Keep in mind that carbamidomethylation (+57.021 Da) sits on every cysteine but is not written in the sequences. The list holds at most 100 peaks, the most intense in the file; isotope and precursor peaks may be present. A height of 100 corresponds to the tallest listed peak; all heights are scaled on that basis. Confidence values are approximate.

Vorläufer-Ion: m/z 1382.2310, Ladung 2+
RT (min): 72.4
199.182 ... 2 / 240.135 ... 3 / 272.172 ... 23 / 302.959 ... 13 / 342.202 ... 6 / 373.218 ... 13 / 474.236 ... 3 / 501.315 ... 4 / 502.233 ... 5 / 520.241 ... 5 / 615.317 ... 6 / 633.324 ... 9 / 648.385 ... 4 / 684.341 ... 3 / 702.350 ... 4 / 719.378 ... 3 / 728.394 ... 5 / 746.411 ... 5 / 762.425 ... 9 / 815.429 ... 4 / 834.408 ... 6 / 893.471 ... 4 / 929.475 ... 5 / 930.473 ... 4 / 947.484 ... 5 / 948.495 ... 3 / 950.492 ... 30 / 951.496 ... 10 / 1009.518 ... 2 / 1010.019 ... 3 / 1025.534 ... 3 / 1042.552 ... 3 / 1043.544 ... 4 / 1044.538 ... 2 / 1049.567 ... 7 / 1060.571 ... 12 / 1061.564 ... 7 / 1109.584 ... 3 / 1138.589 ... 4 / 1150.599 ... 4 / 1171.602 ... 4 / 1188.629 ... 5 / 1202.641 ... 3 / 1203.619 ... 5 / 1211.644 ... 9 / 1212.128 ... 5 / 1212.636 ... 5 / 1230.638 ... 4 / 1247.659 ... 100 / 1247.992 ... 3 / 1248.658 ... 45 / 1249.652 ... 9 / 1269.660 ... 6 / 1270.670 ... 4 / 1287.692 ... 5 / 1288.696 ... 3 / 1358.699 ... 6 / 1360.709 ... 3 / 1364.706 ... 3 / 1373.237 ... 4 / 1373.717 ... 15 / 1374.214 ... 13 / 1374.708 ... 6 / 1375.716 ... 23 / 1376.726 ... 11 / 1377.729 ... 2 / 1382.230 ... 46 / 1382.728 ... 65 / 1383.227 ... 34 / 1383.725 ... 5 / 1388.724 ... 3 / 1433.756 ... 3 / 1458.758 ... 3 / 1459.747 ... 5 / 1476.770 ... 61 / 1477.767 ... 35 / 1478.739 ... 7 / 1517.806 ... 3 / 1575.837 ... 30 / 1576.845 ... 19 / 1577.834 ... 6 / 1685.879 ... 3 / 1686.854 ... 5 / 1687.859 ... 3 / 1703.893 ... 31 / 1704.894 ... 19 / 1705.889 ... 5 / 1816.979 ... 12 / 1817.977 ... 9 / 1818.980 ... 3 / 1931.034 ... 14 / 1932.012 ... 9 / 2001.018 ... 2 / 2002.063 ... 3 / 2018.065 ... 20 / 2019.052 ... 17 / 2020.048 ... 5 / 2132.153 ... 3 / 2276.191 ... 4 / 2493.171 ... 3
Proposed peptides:
1. LLDFGSLSNLQVTQPTVGMNFKTPR - 0.99
Modifications: none
Elemental formula: C123H199N33O37S
Monoisotopic mass: 2762.4425 Da
Precursor mass error: +1.8 ppm
Matched intensity: 88%
Bond coverage: 20 of 24
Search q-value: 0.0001
Protein match: Small ribosomal subunit protein eS17 (RPS17, P08708)
Location: 108-132
Protein's organism: Homo sapiens
Stretches of unproven order: L1-D3, F4-G5, P24-R25
Identified fragments: a2 at 199.182, y2 at 272.172, b3 at 342.202, y3 at 373.218, y4 at 501.315, b6-H2O at 615.317, b6 at 633.324, y5 at 648.385, b7-H2O at 728.394, b7 at 746.411, y6 at 762.425, b8-H2O at 815.429, y7 at 893.471, b9-H2O at 929.475, b9-H2O+i at 930.473, b9 at 947.484, b9+i at 948.495, y8 at 950.492, y8+i at 951.496, y18²⁺ at 1009.518, y18²⁺+i at 1010.019, b10-H2O at 1042.552, b10-NH3 at 1043.544, y9 at 1049.567, b10 at 1060.571, y20²⁺ at 1109.584, y10 at 1150.599, b11-NH3 at 1171.602, b11 at 1188.629, y22-H2O²⁺ at 1202.641, y22²⁺ at 1211.644, y11-NH3 at 1230.638, y11 at 1247.659, y11+i at 1248.658, y11+2i at 1249.652, b12 at 1287.692, b12+i at 1288.696, y12-NH3 at 1358.699, precursor-H2O²⁺ at 1373.237, precursor-NH3²⁺ at 1373.717, precursor-NH3²⁺+i at 1374.214, precursor-NH3²⁺+2i at 1374.708, y12 at 1375.716, y12+i at 1376.726, y12+2i at 1377.729, precursor²⁺ at 1382.230, precursor²⁺+i at 1382.728, precursor²⁺+2i at 1383.227, precursor²⁺+3i at 1383.725, b13 at 1388.724, y13-H2O at 1458.758, y13-NH3 at 1459.747, y13 at 1476.770, y13+i at 1477.767, y14 at 1575.837, y14+i at 1576.845, y15-H2O at 1685.879, y15-NH3 at 1686.854, y15-NH3+i at 1687.859, y15 at 1703.893, y15+i at 1704.894, y15+2i at 1705.889, y16 at 1816.979, y16+i at 1817.977, y16+2i at 1818.980, y17 at 1931.034, y18-NH3 at 2001.018, b19 at 2002.063, y18 at 2018.065, y18+i at 2019.052, y18+2i at 2020.048

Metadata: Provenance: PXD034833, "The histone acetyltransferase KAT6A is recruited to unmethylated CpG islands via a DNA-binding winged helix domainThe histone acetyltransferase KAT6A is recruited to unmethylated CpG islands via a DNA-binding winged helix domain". The sample was sourced from Homo sapiens. The sample: strain: HEK293; material: cells; extract: FLAG immunoprecipitation. Enzymatic digestion was performed using trypsin. The instrument in this experiment was Q Exactive HF; ions were fragmented by HCD.